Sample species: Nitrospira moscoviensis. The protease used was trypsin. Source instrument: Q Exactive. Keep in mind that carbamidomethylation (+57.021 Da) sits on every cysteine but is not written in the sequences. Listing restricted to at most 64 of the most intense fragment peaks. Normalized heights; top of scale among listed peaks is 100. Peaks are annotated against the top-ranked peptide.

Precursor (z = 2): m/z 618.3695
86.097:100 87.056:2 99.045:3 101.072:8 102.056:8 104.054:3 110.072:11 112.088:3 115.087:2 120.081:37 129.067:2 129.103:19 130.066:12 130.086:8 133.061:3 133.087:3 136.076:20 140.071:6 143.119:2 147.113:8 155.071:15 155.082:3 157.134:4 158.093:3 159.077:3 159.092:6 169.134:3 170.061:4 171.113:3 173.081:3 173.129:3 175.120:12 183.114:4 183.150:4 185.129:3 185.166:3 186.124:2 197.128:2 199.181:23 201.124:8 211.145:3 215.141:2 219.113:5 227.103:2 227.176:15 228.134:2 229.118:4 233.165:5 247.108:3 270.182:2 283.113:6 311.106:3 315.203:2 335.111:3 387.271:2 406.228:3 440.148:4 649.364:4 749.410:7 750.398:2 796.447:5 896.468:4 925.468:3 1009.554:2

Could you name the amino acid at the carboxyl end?
Lysine, written K.

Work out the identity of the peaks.
ion	m/z
y1	147.11
y4	406.23
y7	749.41
y8	896.47
y9	1009.55
b2	227.18
y1-18	129.10
y1-17	130.09
a2	199.18
internal TG	159.08
internal LT-18	197.13
internal LT	215.14
imm(L/I)	86.10
imm(E)	102.06
imm(F)	120.08

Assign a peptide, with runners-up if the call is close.
LLLFTELTGTK - 99%

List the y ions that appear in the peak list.
y1, y4, y7, y8 and y9.

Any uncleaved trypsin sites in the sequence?
None were missed.

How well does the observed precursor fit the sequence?
By calculation the m/z is 618.3659, which means an error of +5.8 ppm.

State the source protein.
UDP-N-acetylmuramoyl-L-alanyl-D-glutamate--2,6-diaminopimelate ligase (murE, A0A0K2G7X0), residues 223 to 233.